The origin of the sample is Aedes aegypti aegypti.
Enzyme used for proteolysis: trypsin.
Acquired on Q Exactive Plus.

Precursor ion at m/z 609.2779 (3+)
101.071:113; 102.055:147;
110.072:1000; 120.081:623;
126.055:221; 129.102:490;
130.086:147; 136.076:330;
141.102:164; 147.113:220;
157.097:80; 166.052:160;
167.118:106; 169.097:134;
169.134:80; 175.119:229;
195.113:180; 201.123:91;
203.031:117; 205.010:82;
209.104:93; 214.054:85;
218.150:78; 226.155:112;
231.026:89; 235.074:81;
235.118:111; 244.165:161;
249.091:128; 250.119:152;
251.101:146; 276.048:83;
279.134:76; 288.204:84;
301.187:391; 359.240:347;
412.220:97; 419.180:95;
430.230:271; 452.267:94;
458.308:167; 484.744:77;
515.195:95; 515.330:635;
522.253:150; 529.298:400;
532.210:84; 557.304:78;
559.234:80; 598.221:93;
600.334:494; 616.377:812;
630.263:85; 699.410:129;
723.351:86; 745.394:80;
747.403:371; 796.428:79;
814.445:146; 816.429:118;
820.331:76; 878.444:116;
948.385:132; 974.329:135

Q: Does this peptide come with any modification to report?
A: Yes, modified as follows: oxidation on M2 and oxidation on M10.

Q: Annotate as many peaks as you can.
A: 110.072 -> immonium H; 616.377 -> y6; 515.330 -> y5; 120.081 -> immonium F; 359.240 -> y3; 175.119 -> y1; 458.308 -> y4; 102.055 -> immonium E; 814.445 -> y8-CH4SO; 948.385 -> b8; 699.410 -> y7-CH4SO; 249.091 -> b2; 878.444 -> y8; 101.071 -> immonium Q; 515.195 -> b4; 598.221 -> b5-H2O; 532.210 -> b9++; 288.204 -> y2; 745.394 -> y7-H2O; 820.331 -> b7

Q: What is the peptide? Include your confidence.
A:
* TM[Oxidation]EHTFGQDM[Oxidation]TGVALR: 99%

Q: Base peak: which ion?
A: m/z 110.072, ion immonium H, the immonium ion of histidine.

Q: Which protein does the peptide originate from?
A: Vitellogenin-A1 (VGA1, Q16927), residues 1341 to 1356; it is shared, with other genes numbering 1.

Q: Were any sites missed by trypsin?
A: None.